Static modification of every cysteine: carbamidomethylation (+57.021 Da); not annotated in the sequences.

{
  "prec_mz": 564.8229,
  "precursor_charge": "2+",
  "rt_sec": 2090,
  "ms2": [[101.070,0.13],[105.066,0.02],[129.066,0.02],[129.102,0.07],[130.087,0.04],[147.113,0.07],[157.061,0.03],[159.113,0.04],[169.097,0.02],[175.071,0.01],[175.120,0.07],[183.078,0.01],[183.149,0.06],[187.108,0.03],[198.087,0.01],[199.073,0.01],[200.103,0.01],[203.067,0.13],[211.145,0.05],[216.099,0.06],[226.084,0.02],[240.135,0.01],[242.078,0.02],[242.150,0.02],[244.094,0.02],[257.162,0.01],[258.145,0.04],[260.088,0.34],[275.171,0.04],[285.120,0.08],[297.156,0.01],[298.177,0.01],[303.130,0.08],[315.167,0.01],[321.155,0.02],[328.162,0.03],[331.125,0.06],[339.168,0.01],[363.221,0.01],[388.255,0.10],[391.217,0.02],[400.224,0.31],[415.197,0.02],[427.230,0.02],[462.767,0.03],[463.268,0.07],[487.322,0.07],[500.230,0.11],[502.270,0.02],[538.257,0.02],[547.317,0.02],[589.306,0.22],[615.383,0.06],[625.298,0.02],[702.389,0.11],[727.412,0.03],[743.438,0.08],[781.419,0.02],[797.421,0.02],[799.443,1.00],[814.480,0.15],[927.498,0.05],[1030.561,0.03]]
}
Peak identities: 147.113 = y1 +K, 275.171 = y2 +Q, 388.255 = y3 +L, 487.322 = y4 +V, 615.383 = y5 +Q, 743.438 = y6 +Q, 814.480 = y7 +A, 187.108 = b2 +VS, 315.167 = b3 +Q, 129.102 = y1-H2O, 130.087 = y1-NH3, 257.162 = y2-H2O, 258.145 = y2-NH3, 169.097 = b2-H2O, 297.156 = b3-H2O, 625.298 = b6-NH3, 159.113 = a2, 101.070 = immonium Q
Interpretation: VSQAQQVLQK
Match confidence: very high, 99%
Modifications: none
Elemental formula: C48H85N15O16
Precursor mass error: +1.2 ppm
Matched intensity: 23%
Backbone bonds with an ion: 8 of 9
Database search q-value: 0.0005
From protein: Caldesmon-related protein (Crtp, Q9U484)
Location: 313-322
Organism: Drosophila melanogaster
Probably co-isolated: SDGAPLSNNVR, charge 2, m/z 565.28; its peaks: 175.120 = y1, 203.067 = b2, 260.088 = b3, 331.125 = b4, 502.270 = y4, 589.306 = y5, 702.389 = y6, 799.443 = y7, 927.498 = y9

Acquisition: Derived from Drosophila melanogaster. Experimental condition: strain: w1118; material: sperm from seminal vesicles; time: 7 days old; medium: cornmeal medium. enzyme=trypsin. Analysis was carried out on Q Exactive.